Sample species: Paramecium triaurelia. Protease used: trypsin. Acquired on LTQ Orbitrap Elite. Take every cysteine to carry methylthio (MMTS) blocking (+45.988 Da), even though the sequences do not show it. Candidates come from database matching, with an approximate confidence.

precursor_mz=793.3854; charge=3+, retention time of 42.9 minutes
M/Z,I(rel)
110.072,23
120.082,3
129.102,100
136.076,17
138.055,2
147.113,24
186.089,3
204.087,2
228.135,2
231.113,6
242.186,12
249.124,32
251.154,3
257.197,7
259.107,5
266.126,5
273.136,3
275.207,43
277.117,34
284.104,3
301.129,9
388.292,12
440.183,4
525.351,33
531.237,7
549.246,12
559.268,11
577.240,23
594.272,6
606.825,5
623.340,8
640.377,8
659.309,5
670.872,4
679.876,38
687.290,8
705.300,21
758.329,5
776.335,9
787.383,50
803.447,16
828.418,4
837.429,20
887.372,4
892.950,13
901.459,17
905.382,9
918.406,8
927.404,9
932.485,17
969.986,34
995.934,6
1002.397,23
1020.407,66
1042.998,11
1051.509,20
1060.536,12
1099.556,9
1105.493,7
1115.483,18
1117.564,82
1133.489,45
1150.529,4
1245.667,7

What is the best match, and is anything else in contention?
EFYHQAEDLKGQEYDHLKK, 0.99

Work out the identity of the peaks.
- H immonium, 110.072
- F immonium, 120.082
- y1-H2O, 129.102
- Y immonium, 136.076
- y1, 147.113
- int. GQ, 186.089
- int. LK, 242.186
- a2, 249.124
- y2-H2O, 257.197
- b2-H2O, 259.107
- int. HQ, 266.126
- int. YH-CO, 273.136
- y2, 275.207
- b2, 277.117
- int. YH, 301.129
- y3, 388.292
- b3, 440.183
- y4, 525.351
- a4, 549.246
- b4, 577.240
- y10 2+, 623.340
- y5, 640.377
- y11-H2O 2+, 670.872
- y11 2+, 679.876
- b5-H2O, 687.290
- b5, 705.300
- b6-H2O, 758.329
- b6, 776.335
- p-H2O 3+, 787.383
- y6, 803.447
- y14-H2O 2+, 828.418
- y14 2+, 837.429
- b7-H2O, 887.372
- y15-NH3 2+, 892.950
- y15 2+, 901.459
- b7, 905.382
- b15-H2O 2+, 918.406
- b15 2+, 927.404
- y7, 932.485
- y16 2+, 969.986
- b16 2+, 995.934
- b8-H2O, 1002.397
- b8, 1020.407
- y17-NH3 2+, 1042.998
- y17 2+, 1051.509
- y8, 1060.536
- y9-H2O, 1099.556
- a9, 1105.493
- b9-H2O, 1115.483
- y9, 1117.564
- b9, 1133.489
- y10, 1245.667

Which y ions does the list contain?
y1, y2, y3, y4, y5, y6, y7, y8, y9, y10, y11, y14, y15, y16 and y17.